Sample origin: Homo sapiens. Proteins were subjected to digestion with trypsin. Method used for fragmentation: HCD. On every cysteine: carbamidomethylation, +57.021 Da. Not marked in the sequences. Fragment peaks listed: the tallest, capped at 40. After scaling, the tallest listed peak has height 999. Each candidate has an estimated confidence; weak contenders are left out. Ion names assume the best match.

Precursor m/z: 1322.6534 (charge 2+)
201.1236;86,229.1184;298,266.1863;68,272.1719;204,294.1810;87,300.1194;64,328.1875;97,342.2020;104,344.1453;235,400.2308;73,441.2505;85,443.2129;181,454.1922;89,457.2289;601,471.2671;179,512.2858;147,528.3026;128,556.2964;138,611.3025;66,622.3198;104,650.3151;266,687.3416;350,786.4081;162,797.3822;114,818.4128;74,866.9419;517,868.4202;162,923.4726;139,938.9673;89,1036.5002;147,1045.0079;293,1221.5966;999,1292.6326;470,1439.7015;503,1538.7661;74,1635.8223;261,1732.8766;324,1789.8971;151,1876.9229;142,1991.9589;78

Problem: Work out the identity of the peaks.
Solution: {"a2": 201.1236, "b2": 229.1184, "y2": 272.1719, "int(PPV)": 294.1810, "int(PDS)": 300.1194, "int(LDV)": 328.1875, "b3": 342.2020, "int(DLD)": 344.1453, "y3": 400.2308, "int(PPVF)": 441.2505, "int(DLDV)": 443.2129, "int(PDSGP)": 454.1922, "b4": 457.2289, "y4": 471.2671, "int(PPVFA)": 512.2858, "a5": 528.3026, "b5": 556.2964, "y6": 687.3416, "y7": 786.4081, "y15 2+": 818.4128, "y16 2+": 866.9419, "y8": 923.4726, "y18 2+": 938.9673, "y20-NH3 2+": 1036.5002, "y20 2+": 1045.0079, "y11": 1221.5966, "y12": 1292.6326, "y13": 1439.7015, "y14": 1538.7661, "y15": 1635.8223, "y16": 1732.8766, "y17": 1789.8971, "y18": 1876.9229, "y19": 1991.9589}

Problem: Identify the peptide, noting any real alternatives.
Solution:
1. LDLDVPDSGPPVFAPSNHVSEAQPR, probability 99%

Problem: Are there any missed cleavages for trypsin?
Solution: No, none.

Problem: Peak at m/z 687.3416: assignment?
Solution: m/z 687.3416: y6, the last 6 residues (SEAQPR), charge 1+.